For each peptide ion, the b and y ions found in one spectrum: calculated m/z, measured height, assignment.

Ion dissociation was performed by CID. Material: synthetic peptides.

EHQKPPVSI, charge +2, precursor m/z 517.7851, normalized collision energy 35
<pre>
mz[219.1339] = 40 (y2),
mz[262.1348] = 2 (b4^2),
mz[267.1088] = 52 (b2),
mz[310.6612] = 1 (b5^2),
mz[318.2024] = 3 (y3),
mz[359.1876] = 4 (b6^2),
mz[384.7343] = 6 (y7^2),
mz[395.1674] = 34 (b3),
mz[408.7218] = 25 (b7^2),
mz[415.2551] = 10 (y4),
mz[452.2378] = 54 (b8^2),
mz[453.2638] = 54 (y8^2),
mz[512.3079] = 72 (y5),
mz[523.2623] = 2 (b4),
mz[620.3151] = 2 (b5),
mz[640.4028] = 81 (y6),
mz[717.3679] = 1 (b6),
mz[768.4614] = 100 (y7),
mz[816.4363] = 17 (b7),
mz[903.4683] = 3 (b8),
mz[905.5203] = 2 (y8)
</pre>

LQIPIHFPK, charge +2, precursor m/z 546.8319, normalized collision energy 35
<pre>
mz[242.1499] = 55 (b2),
mz[244.1656] = 4 (y2),
mz[355.2340] = 16 (b3),
mz[369.7185] = 2 (y6^2),
mz[391.2340] = 6 (y3),
mz[426.2605] = 10 (y7^2),
mz[490.2898] = 6 (y8^2),
mz[528.2929] = 6 (y4),
mz[641.3770] = 2 (y5),
mz[702.4297] = 5 (b6),
mz[738.4297] = 100 (y6),
mz[849.4981] = 5 (b7),
mz[851.5138] = 37 (y7)
</pre>

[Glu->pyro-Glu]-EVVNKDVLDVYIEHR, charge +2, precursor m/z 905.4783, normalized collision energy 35
<pre>
mz[310.1761] = 2 (b3),
mz[312.1779] = 27 (y2),
mz[424.2191] = 5 (b4),
mz[440.2504] = 3 (b8^2),
mz[441.2205] = 21 (y3),
mz[466.2352] = 1 (y7^2),
mz[552.3140] = 8 (b5),
mz[554.3045] = 24 (y4),
mz[572.3115] = 4 (y9^2),
mz[629.8250] = 3 (y10^2),
mz[667.3409] = 40 (b6),
mz[685.3718] = 8 (b12^2),
mz[693.8724] = 9 (y11^2),
mz[717.3679] = 73 (y5),
mz[749.8930] = 10 (b13^2),
mz[750.8939] = 16 (y12^2),
mz[766.4094] = 25 (b7),
mz[800.4281] = 18 (y13^2),
mz[816.4363] = 100 (y6),
mz[818.4225] = 13 (b14^2),
mz[849.9623] = 3 (y14^2),
mz[879.4935] = 17 (b8),
mz[931.4632] = 66 (y7),
mz[994.5204] = 39 (b9),
mz[1044.5472] = 79 (y8),
mz[1093.5887] = 11 (b10),
mz[1143.6157] = 54 (y9),
mz[1256.6521] = 5 (b11),
mz[1258.6426] = 75 (y10),
mz[1369.7362] = 5 (b12),
mz[1386.7375] = 6 (y11),
mz[1498.7788] = 8 (b13),
mz[1500.7805] = 4 (y12),
mz[1635.8376] = 8 (b14)
</pre>

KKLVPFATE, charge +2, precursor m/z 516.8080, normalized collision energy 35
<pre>
mz[148.0604] = 3 (y1),
mz[249.1081] = 22 (y2),
mz[257.1972] = 8 (b2),
mz[283.7049] = 6 (b5^2),
mz[320.1452] = 3 (y3),
mz[357.2391] = 2 (b6^2),
mz[370.2813] = 12 (b3),
mz[392.7576] = 5 (b7^2),
mz[443.2815] = 60 (b8^2),
mz[452.7606] = 11 (y8^2),
mz[467.2137] = 6 (y4),
mz[469.3497] = 91 (b4),
mz[564.2664] = 100 (y5),
mz[566.4025] = 7 (b5),
mz[663.3348] = 10 (y6),
mz[713.4709] = 11 (b6),
mz[776.4189] = 2 (y7),
mz[784.5080] = 43 (b7),
mz[885.5557] = 18 (b8),
mz[904.5139] = 7 (y8)
</pre>

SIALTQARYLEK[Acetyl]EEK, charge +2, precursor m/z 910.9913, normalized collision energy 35
<pre>
mz[272.1605] = 7 (b3),
mz[276.1554] = 7 (y2),
mz[385.2445] = 4 (b4),
mz[405.1980] = 7 (y3),
mz[486.2922] = 3 (b5),
mz[490.7504] = 2 (y7^2),
mz[502.7798] = 2 (b9^2),
mz[568.8010] = 2 (y8^2),
mz[575.3035] = 60 (y4),
mz[614.3508] = 2 (b6),
mz[623.8431] = 14 (b11^2),
mz[668.3488] = 8 (y10^2),
mz[685.3879] = 6 (b7),
mz[704.3461] = 21 (y5),
mz[708.8959] = 9 (b12^2),
mz[718.8726] = 6 (y11^2),
mz[773.4172] = 9 (b13^2),
mz[775.4147] = 21 (y12^2),
mz[810.9332] = 45 (y13^2),
mz[817.4302] = 12 (y6),
mz[837.9385] = 7 (b14^2),
mz[841.4890] = 22 (b8),
mz[867.4753] = 18 (y14^2),
mz[980.4935] = 22 (y7),
mz[1004.5524] = 15 (b9),
mz[1117.6365] = 47 (b10),
mz[1136.5946] = 13 (y8),
mz[1207.6317] = 18 (y9),
mz[1246.6790] = 100 (b11),
mz[1335.6903] = 12 (y10),
mz[1416.7845] = 35 (b12),
mz[1436.7380] = 14 (y11),
mz[1545.8271] = 63 (b13),
mz[1549.8220] = 5 (y12),
mz[1620.8591] = 5 (y13),
mz[1674.8698] = 35 (b14)
</pre>

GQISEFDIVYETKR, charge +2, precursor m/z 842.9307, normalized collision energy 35
<pre>
mz[299.1714] = 8 (b3),
mz[303.2139] = 4 (y2),
mz[386.2034] = 5 (b4),
mz[404.2616] = 18 (y3),
mz[512.2771] = 1 (y8^2),
mz[515.2460] = 11 (b5),
mz[533.3042] = 31 (y4),
mz[585.8113] = 8 (y9^2),
mz[650.3326] = 8 (y10^2),
mz[662.3144] = 9 (b6),
mz[693.8486] = 66 (y11^2),
mz[696.3675] = 100 (y5),
mz[750.3907] = 76 (y12^2),
mz[755.8748] = 2 (b13^2),
mz[777.3414] = 24 (b7),
mz[795.4359] = 95 (y6),
mz[814.4199] = 10 (y13^2),
mz[890.4254] = 19 (b8),
mz[908.5200] = 75 (y7),
mz[989.4938] = 16 (b9),
mz[1023.5469] = 68 (y8),
mz[1152.5571] = 9 (b10),
mz[1170.6154] = 84 (y9),
mz[1281.5997] = 8 (b11),
mz[1299.6580] = 28 (y10),
mz[1382.6475] = 3 (b12),
mz[1386.6899] = 59 (y11),
mz[1499.7740] = 14 (y12),
mz[1510.7424] = 2 (b13)
</pre>

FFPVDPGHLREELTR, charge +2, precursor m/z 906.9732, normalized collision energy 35
<pre>
mz[389.2507] = 1 (y3),
mz[518.2933] = 2 (y4),
mz[604.3307] = 100 (y10^2),
mz[647.3359] = 1 (y5),
mz[819.9174] = 2 (b14^2),
mz[897.4254] = 9 (b8),
mz[1207.6542] = 2 (y10)
</pre>

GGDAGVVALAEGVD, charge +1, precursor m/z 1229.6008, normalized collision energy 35
<pre>
mz[556.2725] = 1 (b7),
mz[627.3097] = 3 (b8),
mz[674.3356] = 3 (y7),
mz[740.3937] = 14 (b9),
mz[773.4039] = 2 (y8),
mz[811.4308] = 14 (b10),
mz[940.4734] = 22 (b11),
mz[997.4949] = 23 (b12),
mz[1096.5634] = 100 (b13)
</pre>

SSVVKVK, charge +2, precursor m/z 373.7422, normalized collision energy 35
<pre>
mz[147.1128] = 30 (y1),
mz[175.0713] = 32 (b2),
mz[246.1812] = 17 (y2),
mz[274.1397] = 12 (b3),
mz[286.7101] = 42 (y5^2),
mz[300.6894] = 1 (b6^2),
mz[330.2262] = 30 (y6^2),
mz[473.3446] = 100 (y4),
mz[501.3031] = 2 (b5),
mz[572.4130] = 91 (y5),
mz[600.3715] = 16 (b6),
mz[659.4450] = 5 (y6)
</pre>

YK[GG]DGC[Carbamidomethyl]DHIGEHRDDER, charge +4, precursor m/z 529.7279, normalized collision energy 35
<pre>
mz[175.1190] = 5 (y1),
mz[304.1616] = 51 (y2),
mz[406.2085] = 7 (b2),
mz[414.1914] = 54 (y6^2),
mz[419.1885] = 3 (y3),
mz[421.8657] = 14 (y10^3),
mz[460.2080] = 3 (y11^3),
mz[495.6903] = 12 (b7^2),
mz[507.2234] = 27 (y8^2),
mz[513.5515] = 3 (y12^3),
mz[521.2354] = 10 (b3),
mz[532.5587] = 3 (y13^3),
mz[534.2155] = 1 (y4),
mz[552.2324] = 2 (b8^2),
mz[563.7654] = 16 (y9^2),
mz[566.5743] = 5 (b13^3),
mz[570.9010] = 62 (y14^3),
mz[580.7431] = 2 (b9^2),
mz[604.9167] = 100 (b14^3),
mz[632.2949] = 9 (y10^2),
mz[645.2644] = 17 (b10^2),
mz[647.9308] = 8 (b15^3),
mz[651.6136] = 8 (y15^3),
mz[690.3165] = 4 (y5),
mz[769.8237] = 2 (y12^2),
mz[798.3344] = 3 (y13^2),
mz[853.3145] = 3 (b6),
mz[855.8479] = 1 (y14^2)
</pre>